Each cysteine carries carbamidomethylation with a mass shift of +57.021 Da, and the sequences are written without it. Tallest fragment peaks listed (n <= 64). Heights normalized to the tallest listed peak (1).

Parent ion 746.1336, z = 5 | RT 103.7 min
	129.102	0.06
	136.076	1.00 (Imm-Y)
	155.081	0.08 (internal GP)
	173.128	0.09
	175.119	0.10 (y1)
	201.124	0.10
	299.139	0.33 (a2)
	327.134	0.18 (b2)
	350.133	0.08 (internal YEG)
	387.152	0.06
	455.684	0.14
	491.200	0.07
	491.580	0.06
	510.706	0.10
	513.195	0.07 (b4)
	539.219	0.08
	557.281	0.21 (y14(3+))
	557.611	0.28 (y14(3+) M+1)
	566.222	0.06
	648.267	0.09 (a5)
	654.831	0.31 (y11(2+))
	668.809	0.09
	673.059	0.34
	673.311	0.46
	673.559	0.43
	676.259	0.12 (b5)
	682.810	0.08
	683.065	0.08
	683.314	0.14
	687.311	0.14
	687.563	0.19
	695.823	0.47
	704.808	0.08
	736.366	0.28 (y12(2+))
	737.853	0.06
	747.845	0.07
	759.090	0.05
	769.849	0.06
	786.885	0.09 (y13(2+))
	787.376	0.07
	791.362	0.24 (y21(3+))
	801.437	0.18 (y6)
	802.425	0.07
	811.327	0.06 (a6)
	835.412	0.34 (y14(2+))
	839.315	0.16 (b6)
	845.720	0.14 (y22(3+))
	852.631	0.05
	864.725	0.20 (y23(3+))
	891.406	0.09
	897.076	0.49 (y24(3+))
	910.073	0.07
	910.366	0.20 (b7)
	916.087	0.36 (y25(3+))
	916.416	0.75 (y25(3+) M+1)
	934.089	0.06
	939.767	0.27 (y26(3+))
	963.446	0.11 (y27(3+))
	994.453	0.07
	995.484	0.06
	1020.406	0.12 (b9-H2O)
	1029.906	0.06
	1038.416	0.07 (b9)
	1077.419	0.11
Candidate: YYEGYYAAGPGYGGRN(+0.98)DSDPTYGQQGHPNTWKR (prob. 80%) or YYEGYYAAGPGYGGRNDSDPTYGQQGHPNTWKR isolated at M+1 (prob. 20%)
The 1 Da shift has two readings: isotope or deamidation.
Protein: Lipoma-preferred partner (LPP, Q93052) | Species: Homo sapiens

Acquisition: The sample was taken from Homo sapiens. Sample conditions: material: prostate tissue (FFPE radical prostatectomy); extract: whole cell protein extract, SAX fractionated; method: Super-SILAC spike-in reference, Q Exactive. Digestion protease: trypsin. The fragmentation method was HCD.